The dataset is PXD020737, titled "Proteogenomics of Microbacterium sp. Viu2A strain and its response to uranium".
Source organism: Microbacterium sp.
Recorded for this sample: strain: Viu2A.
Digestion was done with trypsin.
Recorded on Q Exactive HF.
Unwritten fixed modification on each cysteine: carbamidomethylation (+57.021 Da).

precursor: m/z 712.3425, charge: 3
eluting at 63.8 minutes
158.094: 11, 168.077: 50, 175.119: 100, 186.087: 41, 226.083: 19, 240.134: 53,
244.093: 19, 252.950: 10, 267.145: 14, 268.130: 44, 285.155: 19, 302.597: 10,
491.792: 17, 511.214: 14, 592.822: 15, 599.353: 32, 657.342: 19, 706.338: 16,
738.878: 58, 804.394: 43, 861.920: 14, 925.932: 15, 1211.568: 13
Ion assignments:
y1 +R	175.12
y5	599.35
y8(2+) +QVR	491.79
y10(2+) +SD	592.82
y11(2+) +E	657.34
y12(2+) +Y	738.88
y13(2+) +M	804.39
y15(2+) +EN	925.93
b2 +QG	186.09
b3 +V	285.16
b2-18	168.08
b3-18	267.15
b3-17	268.13
b5-17	511.21
a2	158.09
precursor-18(3+)	706.34
internal-EN-18	226.08
internal-EN	244.09
Best candidate: QGVENMYESDQVRPVLDR
P(correct): 0.99
PTMs: none
Formula: C89H143N27O32S
Theoretical neutral mass: 2134.0113 Da
Bond coverage: 9 of 17
Measured neutral mass: 2134.006 Da
Order taken from the database: Q1-G2, E4-N5, S9-D10, Q11-R13, P14-D17